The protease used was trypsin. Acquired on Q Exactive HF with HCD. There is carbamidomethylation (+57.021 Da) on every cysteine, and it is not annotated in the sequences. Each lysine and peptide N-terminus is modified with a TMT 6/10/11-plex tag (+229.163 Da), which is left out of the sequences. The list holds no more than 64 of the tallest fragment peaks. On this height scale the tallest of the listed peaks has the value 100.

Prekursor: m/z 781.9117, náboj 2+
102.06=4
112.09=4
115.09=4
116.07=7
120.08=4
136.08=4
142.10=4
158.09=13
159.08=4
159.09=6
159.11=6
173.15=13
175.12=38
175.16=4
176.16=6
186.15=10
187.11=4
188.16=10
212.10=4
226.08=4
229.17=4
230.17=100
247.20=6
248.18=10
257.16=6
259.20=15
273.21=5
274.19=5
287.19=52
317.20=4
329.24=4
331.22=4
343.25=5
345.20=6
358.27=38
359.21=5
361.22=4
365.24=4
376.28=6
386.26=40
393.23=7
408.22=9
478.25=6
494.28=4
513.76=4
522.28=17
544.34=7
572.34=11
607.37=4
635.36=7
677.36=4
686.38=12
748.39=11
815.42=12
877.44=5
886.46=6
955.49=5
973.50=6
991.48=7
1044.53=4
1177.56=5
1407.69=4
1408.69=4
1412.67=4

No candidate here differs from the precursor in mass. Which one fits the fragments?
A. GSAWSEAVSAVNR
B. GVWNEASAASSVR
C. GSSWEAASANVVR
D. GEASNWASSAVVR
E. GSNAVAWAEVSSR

Answer: B
Matching the b and y ions to the spectrum gives 2 for A, 16 for B, 3 for C, 4 for D and 2 for E.

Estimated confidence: 0.99
Assigned peaks:
immonium E	102.06
immonium R-NH3	112.09
y1-NH3+	158.09
internal-AS	159.08
immonium W	159.09
internal-SV-CO	159.11
y1+	175.12
internal-SV	187.11
whole tag	230.17
y2-NH3+	257.16
a1+	259.20
y2+	274.19
b1+	287.19
a2+	358.27
y3+	361.22
b2+	386.26
a3+	544.34
b3+	572.34
y7+	677.36
b4+	686.38
y8+	748.39
b5+	815.42
y9+	877.44
b6+	886.46
b7-H2O+	955.49
b7+	973.50
y10+	991.48
b8+	1044.53
y11+	1177.56